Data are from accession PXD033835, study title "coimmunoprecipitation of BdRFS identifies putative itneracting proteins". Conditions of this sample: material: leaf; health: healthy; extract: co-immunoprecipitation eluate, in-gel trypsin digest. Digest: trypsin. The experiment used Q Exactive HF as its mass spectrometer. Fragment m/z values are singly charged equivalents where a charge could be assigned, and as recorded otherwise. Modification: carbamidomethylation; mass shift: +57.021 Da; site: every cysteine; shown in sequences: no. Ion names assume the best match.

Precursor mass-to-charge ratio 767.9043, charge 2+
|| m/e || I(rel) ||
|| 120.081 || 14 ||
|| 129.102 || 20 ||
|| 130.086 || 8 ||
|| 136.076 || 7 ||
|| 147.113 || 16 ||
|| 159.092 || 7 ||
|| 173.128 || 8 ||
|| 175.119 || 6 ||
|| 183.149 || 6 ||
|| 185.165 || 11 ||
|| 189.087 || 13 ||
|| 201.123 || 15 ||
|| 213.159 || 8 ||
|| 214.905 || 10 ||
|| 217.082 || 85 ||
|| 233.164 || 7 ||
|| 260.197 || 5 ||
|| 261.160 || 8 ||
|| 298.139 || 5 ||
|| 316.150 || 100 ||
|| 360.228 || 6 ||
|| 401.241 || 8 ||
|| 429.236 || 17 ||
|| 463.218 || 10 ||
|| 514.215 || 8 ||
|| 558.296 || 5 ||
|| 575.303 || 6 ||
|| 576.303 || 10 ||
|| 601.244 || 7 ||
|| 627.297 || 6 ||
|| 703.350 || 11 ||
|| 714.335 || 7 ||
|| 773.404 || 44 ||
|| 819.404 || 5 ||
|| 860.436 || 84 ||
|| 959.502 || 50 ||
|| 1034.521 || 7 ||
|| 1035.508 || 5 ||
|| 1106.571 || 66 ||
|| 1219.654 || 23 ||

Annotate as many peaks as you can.
147.113 is y1 +K, 260.197 is y2 +I, 575.303 is y5 +GEE, 773.404 is y7 +PT, 860.436 is y8 +S, 959.502 is y9 +V, 1106.571 is y10 +F, 1219.654 is y11 +I, 217.082 is b2 +SE, 316.150 is b3 +V, 429.236 is b4 +I, 576.303 is b5 +F, 129.102 is y1-H2O, 130.086 is y1-NH3, 298.139 is b3-H2O, 558.296 is b5-H2O, 189.087 is a2, 401.241 is a4, 185.165 is int VI-CO, 213.159 is int VI, 233.164 is int IF-CO, 261.160 is int IF, 360.228 is int VIF, 514.215 is int PTGEE, 627.297 is int PTGEEI, 120.081 is imm. F

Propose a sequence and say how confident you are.
SEVIFVSPTGEEIK, 99%

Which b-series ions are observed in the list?
b2, b3, b4 and b5.

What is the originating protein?
MBD domain-containing protein (LOC100825551, I1IMB4), residues 42 to 55.